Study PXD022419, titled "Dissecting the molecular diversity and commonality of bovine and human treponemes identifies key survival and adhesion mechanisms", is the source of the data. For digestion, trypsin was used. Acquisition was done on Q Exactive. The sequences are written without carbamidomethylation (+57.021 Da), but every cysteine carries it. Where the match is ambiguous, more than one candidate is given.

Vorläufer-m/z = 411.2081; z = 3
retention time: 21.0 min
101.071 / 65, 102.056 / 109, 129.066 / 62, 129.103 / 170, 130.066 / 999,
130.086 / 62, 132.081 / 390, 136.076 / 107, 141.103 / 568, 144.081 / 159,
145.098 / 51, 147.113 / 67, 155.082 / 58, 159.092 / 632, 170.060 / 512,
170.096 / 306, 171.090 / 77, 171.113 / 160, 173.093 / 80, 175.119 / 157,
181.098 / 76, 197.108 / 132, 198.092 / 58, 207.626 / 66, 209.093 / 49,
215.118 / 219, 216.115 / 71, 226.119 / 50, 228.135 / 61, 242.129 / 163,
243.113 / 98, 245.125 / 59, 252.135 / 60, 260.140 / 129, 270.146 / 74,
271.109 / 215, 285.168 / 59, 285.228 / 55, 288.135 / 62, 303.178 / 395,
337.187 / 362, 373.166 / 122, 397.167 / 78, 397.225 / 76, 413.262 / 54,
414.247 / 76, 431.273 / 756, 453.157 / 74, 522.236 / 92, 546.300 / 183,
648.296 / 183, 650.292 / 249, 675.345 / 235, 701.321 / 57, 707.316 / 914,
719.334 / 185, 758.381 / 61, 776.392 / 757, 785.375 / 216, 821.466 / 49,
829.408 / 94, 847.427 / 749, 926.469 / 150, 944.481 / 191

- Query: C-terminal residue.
  The residue is lysine (K).

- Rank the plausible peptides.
  WTPATEDQRK
Match confidence: 99%

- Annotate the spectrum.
  776.392,y6+
431.273,y3+
847.427,y7+
159.092,W immonium
675.345,y5+
944.481,y8+
546.300,y4+
129.103,y1-H2O+
926.469,y8-H2O+
260.140,a2+
102.056,E immonium
414.247,y3-NH3+
270.146,int. TPA
147.113,y1+
207.626,y3-NH3++
101.071,Q immonium
288.135,b2+
130.086,y1-NH3+
758.381,y6-H2O+
252.135,int. TPA-H2O
413.262,y3-H2O+
Likely interfering peptide: LGGAEMSR, charge 2, m/z 410.70; its peaks: b2+ 171.113, y1+ 175.119, b3+ 228.135, y4+ 522.236, y6+ 650.292, y7+ 707.316